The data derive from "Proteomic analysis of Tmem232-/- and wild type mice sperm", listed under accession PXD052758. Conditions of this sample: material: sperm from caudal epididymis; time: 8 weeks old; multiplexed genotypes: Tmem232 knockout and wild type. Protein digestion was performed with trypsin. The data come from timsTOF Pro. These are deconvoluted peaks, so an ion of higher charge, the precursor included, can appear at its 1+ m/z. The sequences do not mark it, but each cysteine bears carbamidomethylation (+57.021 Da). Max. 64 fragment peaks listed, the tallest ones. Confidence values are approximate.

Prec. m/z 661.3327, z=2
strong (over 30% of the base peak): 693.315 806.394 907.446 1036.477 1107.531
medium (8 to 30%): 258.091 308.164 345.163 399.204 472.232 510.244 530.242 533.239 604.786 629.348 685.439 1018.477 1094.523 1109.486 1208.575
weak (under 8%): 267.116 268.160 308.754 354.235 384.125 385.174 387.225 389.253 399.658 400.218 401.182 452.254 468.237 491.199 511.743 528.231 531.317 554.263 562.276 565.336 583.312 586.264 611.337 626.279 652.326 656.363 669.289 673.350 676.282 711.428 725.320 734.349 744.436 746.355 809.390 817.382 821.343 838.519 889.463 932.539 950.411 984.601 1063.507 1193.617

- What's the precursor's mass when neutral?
  From (m/z − 1.00728) × 2 we get 1320.651 Da.

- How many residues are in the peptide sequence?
  Residues: 11.

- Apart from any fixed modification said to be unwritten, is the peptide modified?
  Nope.

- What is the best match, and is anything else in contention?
  ITAETLYMSHR
Confidence: almost certain, 99%
Lower-ranked matches: nothing close

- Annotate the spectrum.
  y3 399.20
y4 530.24
y5 693.32
y6 806.39
y7 907.45
y8 1036.48
y9 1107.53
y9²⁺ 554.26
y10 1208.58
y10²⁺ 604.79
b6 629.35
y5-NH3 676.28
y8-H2O 1018.48
y8-NH3²⁺ 510.24
b3-H2O 268.16
b6-H2O 611.34
precursor-H2O²⁺ 652.33

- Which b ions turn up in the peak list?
  b6.

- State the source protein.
  Extended synaptotagmin-1 (Esyt1, Q3U7R1), residues 105 to 115.

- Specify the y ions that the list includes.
  y3, y4, y5, y6, y7, y8, y9 and y10.

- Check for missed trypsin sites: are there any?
  Zero.